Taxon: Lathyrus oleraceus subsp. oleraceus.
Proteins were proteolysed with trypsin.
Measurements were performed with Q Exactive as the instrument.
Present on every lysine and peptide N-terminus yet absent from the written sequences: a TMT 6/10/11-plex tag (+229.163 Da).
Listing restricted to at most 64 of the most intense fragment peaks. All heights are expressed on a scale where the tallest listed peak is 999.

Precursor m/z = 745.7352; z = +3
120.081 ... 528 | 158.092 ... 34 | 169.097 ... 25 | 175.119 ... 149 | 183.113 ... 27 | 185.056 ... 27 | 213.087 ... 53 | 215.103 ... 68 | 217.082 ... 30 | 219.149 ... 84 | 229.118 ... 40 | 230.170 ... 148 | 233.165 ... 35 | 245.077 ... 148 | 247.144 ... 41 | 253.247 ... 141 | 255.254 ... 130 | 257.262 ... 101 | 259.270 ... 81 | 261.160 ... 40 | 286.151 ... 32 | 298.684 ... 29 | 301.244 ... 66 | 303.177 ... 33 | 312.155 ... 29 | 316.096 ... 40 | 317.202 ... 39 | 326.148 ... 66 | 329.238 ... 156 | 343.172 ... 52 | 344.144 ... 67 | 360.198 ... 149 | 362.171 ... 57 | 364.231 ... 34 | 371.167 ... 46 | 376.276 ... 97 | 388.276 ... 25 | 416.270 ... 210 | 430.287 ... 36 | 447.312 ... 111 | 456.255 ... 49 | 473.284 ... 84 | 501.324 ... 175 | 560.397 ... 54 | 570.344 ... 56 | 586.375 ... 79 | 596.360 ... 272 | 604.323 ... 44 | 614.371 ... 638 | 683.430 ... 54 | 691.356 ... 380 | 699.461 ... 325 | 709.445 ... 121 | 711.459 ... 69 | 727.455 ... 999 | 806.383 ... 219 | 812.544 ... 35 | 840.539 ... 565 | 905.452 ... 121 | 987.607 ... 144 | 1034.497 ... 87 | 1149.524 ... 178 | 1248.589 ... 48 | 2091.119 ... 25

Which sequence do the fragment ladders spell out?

Given a precursor m/z of 745.7352 and a charge of 3+, the neutral mass equals 2234.184 Da.

From a start of water plus a proton (19.018), the y ions read from the C-terminal end:
y1 175.119: +156.101 = R
y2 303.177: +128.058 = Q
y3 360.198: +57.021 = G
y4 473.284: +113.086 = L/I
y5 604.323: +131.039 = M
y6 691.356: +87.033 = S
y7 806.383: +115.027 = D
y8 905.452: +99.069 = V
y9 1034.497: +129.045 = E
y10 1149.524: +115.027 = D
y11 1248.589: +99.065 = V
Delta mass, final y ion to intact peptide (MH+): 986.60 = a stretch that the mass alone does not identify

From the N-terminus, the b series, with one proton (1.007) as its origin:
b1 329.238: +328.231 = V with the terminal +229.16
b2 416.270: +87.032 = S
b4 614.371: +198.101 = a gap consistent with P + T
b5 727.455: +113.084 = L/I
b6 840.539: +113.084 = L/I
b7 987.607: +147.068 = F

Reading, N- to C-terminus: VS<gap 198.101>LLFVDEVDSMLGQR (unresolved stretches are given as masses). Leu and Ile weigh the same, so both are written L.

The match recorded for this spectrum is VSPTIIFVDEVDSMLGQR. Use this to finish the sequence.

Gap 198.101 -> PT (198.100)
Peptide mass: 2234.182 Da (calculated).

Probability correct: 99%
Peak labels:
120.08: imm(F)
158.09: y1-NH3
175.12: y1
215.10: internal-VD
217.08: internal-DE-CO
219.15: internal-FV-CO
229.12: internal-EV
230.17: cleaved tag
233.17: internal-IF-CO
245.08: internal-DE
247.14: internal-FV
261.16: internal-IF
286.15: y2-NH3
301.24: a1
303.18: y2
329.24: b1
343.17: y3-NH3
344.14: internal-VDE
360.20: y3
362.17: internal-FVD
388.28: a2
416.27: b2
456.26: y4-NH3
473.28: y4
586.38: a4
596.36: b4-H2O
604.32: y5
614.37: b4
691.36: y6
699.46: a5
709.45: b5-H2O
727.46: b5
806.38: y7
812.54: a6
840.54: b6
905.45: y8
987.61: b7
1034.50: y9
1149.52: y10
1248.59: y11